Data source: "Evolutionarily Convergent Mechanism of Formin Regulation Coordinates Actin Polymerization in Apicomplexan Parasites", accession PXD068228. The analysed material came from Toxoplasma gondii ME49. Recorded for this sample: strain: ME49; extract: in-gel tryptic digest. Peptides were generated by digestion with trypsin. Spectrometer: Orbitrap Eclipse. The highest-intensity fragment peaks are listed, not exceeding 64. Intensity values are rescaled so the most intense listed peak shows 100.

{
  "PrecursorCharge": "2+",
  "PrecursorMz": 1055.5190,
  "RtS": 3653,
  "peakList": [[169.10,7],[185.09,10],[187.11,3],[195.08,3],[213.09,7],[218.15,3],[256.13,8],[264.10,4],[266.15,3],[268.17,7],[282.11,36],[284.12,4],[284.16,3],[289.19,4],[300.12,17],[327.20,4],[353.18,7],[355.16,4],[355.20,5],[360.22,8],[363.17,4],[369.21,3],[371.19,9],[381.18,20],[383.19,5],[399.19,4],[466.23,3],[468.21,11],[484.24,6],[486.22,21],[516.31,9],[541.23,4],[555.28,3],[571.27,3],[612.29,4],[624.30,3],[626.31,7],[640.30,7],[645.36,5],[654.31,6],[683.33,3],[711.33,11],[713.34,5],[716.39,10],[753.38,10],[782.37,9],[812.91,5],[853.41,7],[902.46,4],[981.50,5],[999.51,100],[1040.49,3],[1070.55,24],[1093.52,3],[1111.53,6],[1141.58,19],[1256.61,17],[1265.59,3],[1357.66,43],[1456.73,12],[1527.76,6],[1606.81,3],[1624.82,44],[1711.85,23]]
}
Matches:
1) DPSVSPAVTDAAPGEAEGVAAAK [0.99]
Precursor mass error: +0.4 ppm | Explained intensity: 88% | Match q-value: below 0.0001 | Protein: Nuclear factor NF4 (TGME49_205580, A0A125YNJ5) | Taxon: Toxoplasma gondii | Observed mass: 2109.023 Da
Marked peaks:
| m/z | ion |
|---|---|
| 218.15 | y2 |
| 289.19 | y3 |
| 360.22 | y4 |
| 516.31 | y6 |
| 645.36 | y7 |
| 716.39 | y8 |
| 902.46 | y10 |
| 999.51 | y11 |
| 1070.55 | y12 |
| 1141.58 | y13 |
| 1256.61 | y14 |
| 1357.66 | y15 |
| 1456.73 | y16 |
| 1527.76 | y17 |
| 1624.82 | y18 |
| 812.91 | y18 2+ |
| 1711.85 | y19 |
| 213.09 | b2 |
| 300.12 | b3 |
| 399.19 | b4 |
| 486.22 | b5 |
| 654.31 | b7 |
| 753.38 | b8 |
| 1040.49 | b11 |
| 1111.53 | b12 |
| 1265.59 | b14 |
| 981.50 | y11-H2O |
| 1606.81 | y18-H2O |
| 195.08 | b2-H2O |
| 282.11 | b3-H2O |
| 381.18 | b4-H2O |
| 468.21 | b5-H2O |
| 1093.52 | b12-H2O |
| 185.09 | a2 |
| 371.19 | a4 |
| 626.31 | a7 |
| 169.10 | int(PA) |
| 187.11 | int(SV) |
| 256.13 | int(SPA) |
| 266.15 | int(PSV-H2O) |
| 268.17 | int(PAV) |
| 284.12 | int(PGE) |
| 284.16 | int(PSV) |
| 355.16 | int(DAAP) |
| 355.20 | int(VSPA) |
| 369.21 | int(PAVT) |
| 484.24 | int(PAVTD) |
| 541.23 | int(PGEAEG) |
| 555.28 | int(PAVTDA) |